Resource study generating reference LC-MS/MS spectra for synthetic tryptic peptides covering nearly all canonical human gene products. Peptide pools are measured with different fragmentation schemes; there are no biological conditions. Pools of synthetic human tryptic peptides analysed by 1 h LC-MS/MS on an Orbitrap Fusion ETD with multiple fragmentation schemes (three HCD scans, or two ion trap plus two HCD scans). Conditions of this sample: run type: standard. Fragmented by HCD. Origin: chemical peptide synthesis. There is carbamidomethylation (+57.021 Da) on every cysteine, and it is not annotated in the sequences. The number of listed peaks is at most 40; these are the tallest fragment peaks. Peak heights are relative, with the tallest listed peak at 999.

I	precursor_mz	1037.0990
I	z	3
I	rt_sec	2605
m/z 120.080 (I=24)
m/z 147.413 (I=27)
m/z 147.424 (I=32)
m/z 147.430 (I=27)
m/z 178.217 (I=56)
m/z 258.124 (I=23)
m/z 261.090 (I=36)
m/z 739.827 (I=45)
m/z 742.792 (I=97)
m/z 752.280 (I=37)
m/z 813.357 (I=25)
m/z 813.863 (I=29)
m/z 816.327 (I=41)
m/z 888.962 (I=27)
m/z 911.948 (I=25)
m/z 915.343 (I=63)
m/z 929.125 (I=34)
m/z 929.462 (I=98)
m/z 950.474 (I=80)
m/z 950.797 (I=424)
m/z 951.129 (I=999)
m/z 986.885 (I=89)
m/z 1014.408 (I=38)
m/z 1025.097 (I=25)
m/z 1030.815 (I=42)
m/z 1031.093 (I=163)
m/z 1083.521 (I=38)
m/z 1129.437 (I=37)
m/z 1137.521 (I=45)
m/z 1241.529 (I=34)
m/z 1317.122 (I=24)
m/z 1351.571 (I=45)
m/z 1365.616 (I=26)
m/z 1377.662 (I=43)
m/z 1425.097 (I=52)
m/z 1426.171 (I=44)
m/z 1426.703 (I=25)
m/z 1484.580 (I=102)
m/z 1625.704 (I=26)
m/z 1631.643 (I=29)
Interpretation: EMFGYMKLHPEDFPEEDVYCCGAER, probability 0.90
Elemental formula: C135H193N33O44S4; Monoisotopic mass: 3108.2762 Da; Mass error: -0.3 ppm; Backbone bonds with an ion: 10 of 24; Order taken from the database: E1-M2, G4-Y5, M6-H9, P10-D12, P14-E16, C20-R25
Interpreted peaks:
immonium F: 120.080
b2: 261.090
b12(2+): 739.827
y12(2+): 742.792
y6: 752.280
b13(2+): 813.357
b13(2+) iso1: 813.863
y13(2+): 816.327
y7: 915.343
y16(2+): 986.885
y8: 1014.408
p-H2O(3+): 1031.093
y9: 1129.437
b9: 1137.521
y20(2+): 1241.529
y22(2+): 1351.571
y23(2+): 1425.097
y12: 1484.580
b13: 1625.704
y13: 1631.643